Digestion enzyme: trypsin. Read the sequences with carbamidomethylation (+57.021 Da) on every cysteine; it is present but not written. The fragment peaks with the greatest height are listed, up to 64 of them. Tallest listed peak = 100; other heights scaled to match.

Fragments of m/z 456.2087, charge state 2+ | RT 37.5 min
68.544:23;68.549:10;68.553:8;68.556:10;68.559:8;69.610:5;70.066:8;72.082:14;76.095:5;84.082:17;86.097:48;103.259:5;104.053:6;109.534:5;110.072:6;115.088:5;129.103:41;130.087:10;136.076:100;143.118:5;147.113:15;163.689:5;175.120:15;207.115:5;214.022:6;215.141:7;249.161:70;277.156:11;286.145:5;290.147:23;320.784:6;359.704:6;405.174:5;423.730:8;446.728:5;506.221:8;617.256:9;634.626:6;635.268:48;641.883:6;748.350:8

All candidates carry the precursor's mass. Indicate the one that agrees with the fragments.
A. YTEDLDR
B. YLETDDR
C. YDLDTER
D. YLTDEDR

The answer is YLETDDR, option B. The counts of b and y ions that match are 3 for A, 7 for B, 2 for C and 5 for D.

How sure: 99%
Peaks accounted for:
L/I immonium	86.097
Y immonium	136.076
y1	175.120
a2	249.161
b2	277.156
y2	290.147
y3	405.174
y4	506.221
y5-H2O	617.256
y5	635.268
y6	748.350